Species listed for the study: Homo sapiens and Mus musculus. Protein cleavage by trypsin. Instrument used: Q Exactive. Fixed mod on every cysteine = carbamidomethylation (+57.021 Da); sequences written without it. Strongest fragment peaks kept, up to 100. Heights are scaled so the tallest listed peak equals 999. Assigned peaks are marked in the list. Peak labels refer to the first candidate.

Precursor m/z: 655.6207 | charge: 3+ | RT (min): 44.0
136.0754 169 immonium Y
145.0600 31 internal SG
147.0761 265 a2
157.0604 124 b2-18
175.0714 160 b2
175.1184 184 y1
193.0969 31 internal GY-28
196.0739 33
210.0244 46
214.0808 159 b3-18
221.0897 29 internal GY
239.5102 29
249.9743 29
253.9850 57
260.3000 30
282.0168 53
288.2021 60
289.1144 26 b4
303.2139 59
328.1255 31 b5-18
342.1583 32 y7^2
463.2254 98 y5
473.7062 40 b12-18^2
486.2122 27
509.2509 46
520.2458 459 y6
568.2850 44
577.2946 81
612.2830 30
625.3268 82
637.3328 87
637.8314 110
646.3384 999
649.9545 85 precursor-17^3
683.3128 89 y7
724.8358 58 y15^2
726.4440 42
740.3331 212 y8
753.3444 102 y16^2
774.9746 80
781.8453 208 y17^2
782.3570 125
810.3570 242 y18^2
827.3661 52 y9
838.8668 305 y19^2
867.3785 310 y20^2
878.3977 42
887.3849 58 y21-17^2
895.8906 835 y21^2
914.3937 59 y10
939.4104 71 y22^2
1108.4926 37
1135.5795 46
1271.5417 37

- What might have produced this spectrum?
  SSGGGGGGGRFSSSSGYGGGSSR
Assignment confidence: 99%

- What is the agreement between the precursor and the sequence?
  Calculation gives m/z 655.6196, hence an error of +1.7 ppm.